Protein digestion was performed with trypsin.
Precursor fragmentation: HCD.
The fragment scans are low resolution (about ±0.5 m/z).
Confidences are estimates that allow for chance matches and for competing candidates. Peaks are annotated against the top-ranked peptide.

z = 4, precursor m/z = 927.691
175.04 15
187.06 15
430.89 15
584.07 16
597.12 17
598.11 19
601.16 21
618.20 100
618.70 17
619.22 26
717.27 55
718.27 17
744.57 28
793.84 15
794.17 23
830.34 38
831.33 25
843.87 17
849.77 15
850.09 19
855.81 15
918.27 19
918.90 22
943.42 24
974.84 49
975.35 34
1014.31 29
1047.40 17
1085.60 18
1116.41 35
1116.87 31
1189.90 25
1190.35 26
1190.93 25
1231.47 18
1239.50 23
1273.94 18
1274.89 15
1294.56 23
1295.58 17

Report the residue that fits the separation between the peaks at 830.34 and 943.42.
The gap is 113.08, which matches leucine or isoleucine (L/I), residue mass 113.08.

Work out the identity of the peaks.
y1: 175.04
y5: 618.20
y6: 717.27
y7: 830.34
y8: 943.42
y19++: 1085.60
b6: 597.12
b11++: 598.11
b12: 1294.56
b16++: 918.90
b17++: 974.84
b20++: 1116.41
b20+++: 744.57
b21++: 1190.35
b21+++: 793.84
b22++: 1239.50
b23+++: 855.81
y5-NH3: 601.16
b23-H2O++: 1273.94
b18-H2O++ or y9: 1014.31
y6 M+1: 718.27
b12 M+1: 1295.58

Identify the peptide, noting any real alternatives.
GGNC[Carbamidomethyl]AHPHHQVVPFHC[Carbamidomethyl]LPGEFVSEALLVPEGC[Carbamidomethyl]R
How sure: confident
Alternative assignments: none in contention

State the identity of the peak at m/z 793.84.
The ion b21+++ gives the peak at m/z 793.84; it corresponds to the first 21 residues (GGNCAHPHHQVVPFHCLPGEF), charge 3+.

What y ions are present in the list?
y1, y5, y6, y7, y8 and y19.

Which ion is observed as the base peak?
m/z 618.20 is assigned as y5, that is, the last 5 residues (PEGCR), charge 1+.

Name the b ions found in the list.
b6, b11, b12, b16, b17, b20, b21, b22 and b23.